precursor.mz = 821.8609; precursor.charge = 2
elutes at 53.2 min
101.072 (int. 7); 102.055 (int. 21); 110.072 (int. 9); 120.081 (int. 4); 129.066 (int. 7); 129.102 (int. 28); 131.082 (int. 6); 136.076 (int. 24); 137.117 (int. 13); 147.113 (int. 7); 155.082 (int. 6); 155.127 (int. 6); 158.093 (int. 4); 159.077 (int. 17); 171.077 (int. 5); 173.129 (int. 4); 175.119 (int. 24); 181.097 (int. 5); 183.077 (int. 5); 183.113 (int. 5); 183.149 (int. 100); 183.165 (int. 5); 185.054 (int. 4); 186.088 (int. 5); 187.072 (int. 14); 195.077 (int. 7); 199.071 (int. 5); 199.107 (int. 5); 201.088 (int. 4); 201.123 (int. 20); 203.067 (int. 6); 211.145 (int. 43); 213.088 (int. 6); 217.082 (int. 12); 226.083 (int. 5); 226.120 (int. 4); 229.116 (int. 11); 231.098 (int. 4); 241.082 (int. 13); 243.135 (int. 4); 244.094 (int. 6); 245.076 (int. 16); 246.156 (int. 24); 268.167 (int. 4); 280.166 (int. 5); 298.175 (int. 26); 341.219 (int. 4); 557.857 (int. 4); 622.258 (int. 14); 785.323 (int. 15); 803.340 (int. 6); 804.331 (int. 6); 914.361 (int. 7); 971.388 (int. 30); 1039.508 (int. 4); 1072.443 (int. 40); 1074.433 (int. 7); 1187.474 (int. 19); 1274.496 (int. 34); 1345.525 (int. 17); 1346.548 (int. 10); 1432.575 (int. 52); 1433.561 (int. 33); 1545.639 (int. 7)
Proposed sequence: PLSASDTGEYSC[Carbamidomethyl]EAR [99%]
Chemical formula: C66H103N19O28S; Precursor mass error: +8.0 ppm; Explained intensity: 70%; Observed mass: 1641.707 Da; Stretches of unproven order: S11-E13
Interpreted peaks:
| m/z | ion |
|---|---|
| 175.12 | y1 |
| 246.16 | y2 |
| 622.26 | y5 |
| 785.32 | y6 |
| 914.36 | y7 |
| 971.39 | y8 |
| 1072.44 | y9 |
| 1187.47 | y10 |
| 1274.50 | y11 |
| 1345.53 | y12 |
| 1432.58 | y13 |
| 1545.64 | y14 |
| 211.15 | b2 |
| 298.18 | b3 |
| 158.09 | y1-NH3 |
| 280.17 | b3-H2O |
| 183.15 | a2 |
| 131.08 | int SA-CO |
| 159.08 | int SA |
| 173.13 | int LS-CO |
| 183.08 | int EA-H2O |
| 183.11 | int LS-H2O |
| 185.05 | int SD-H2O |
| 187.07 | int GE |
| 199.07 | int DT-H2O |
| 201.09 | int EA |
| 201.12 | int LS |
| 203.07 | int SD |
| 217.08 | int DT |
| 102.06 | immonium E |
| 136.08 | immonium Y |

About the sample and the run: Sample source (organism): Homo sapiens. Conditions of this sample: material: breast tumour tissue (FFPE) spiked with super-SILAC mix. MS/MS fragmentation: HCD.